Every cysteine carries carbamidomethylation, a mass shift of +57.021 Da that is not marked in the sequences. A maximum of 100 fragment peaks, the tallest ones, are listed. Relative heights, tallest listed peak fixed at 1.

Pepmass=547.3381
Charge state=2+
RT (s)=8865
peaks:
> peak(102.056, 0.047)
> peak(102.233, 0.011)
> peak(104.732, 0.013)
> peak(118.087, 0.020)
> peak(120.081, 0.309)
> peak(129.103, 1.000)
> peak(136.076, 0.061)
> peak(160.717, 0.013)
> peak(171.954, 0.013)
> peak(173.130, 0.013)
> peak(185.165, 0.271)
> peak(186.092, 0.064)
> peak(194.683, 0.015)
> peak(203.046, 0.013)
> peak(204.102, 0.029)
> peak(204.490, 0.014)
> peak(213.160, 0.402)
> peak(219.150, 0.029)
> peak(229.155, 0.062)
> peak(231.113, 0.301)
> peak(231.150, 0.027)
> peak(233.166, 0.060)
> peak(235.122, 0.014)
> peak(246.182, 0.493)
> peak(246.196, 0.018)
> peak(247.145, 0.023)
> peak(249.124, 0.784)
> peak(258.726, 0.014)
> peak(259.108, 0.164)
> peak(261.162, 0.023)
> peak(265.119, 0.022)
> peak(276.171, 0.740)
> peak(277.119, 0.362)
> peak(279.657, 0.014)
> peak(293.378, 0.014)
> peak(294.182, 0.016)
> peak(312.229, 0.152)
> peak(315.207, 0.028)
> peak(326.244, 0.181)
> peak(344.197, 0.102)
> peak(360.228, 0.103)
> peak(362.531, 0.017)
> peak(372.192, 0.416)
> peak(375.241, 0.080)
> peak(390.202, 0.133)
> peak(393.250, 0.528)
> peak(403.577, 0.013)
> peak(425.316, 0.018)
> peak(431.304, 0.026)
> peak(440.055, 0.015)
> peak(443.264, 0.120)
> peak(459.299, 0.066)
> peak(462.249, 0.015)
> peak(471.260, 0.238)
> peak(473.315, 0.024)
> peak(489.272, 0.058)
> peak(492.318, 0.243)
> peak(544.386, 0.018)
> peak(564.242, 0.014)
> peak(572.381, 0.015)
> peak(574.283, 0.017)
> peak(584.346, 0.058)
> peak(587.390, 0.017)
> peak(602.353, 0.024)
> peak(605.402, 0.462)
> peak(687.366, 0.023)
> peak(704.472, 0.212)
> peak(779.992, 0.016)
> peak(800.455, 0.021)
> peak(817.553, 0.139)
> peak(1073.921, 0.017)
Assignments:
y1: 118.09
y2: 246.18
y3: 393.25
y4: 492.32
y5: 605.40
y6: 704.47
y7: 817.55
b2: 277.12
b3: 390.20
b4: 489.27
b5: 602.35
y2-NH3: 229.16
y3-H2O: 375.24
b2-H2O: 259.11
b3-H2O: 372.19
b4-H2O: 471.26
b5-H2O: 584.35
a1: 102.06
a2: 249.12
internal LV-CO: 185.17
internal LV: 213.16
internal VF-CO: 219.15
internal FL-CO: 233.17
internal VF: 247.15
internal FL: 261.16
internal FK: 276.17
internal VLV: 312.23
internal LVL: 326.24
internal FLV: 360.23
internal LVLV: 425.32
internal VLVF: 459.30
internal FLVL: 473.32
Imm-F: 120.08
Peptide: EFLVLVFKV (prob. 0.99)
Mass error: +3.0 ppm; Cleavages seen: 7 of 8; Neutral mass: 1092.662 Da; Order not shown by the fragments: E1-F2

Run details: This sample is of Homo sapiens origin. Experimental condition: material: stimulated saliva; extract: LysC and trypsin digest; method: nano-LC C18 reversed phase, Q Exactive HF, top12 DDA HCD. The spectra were recorded with HCD fragmentation.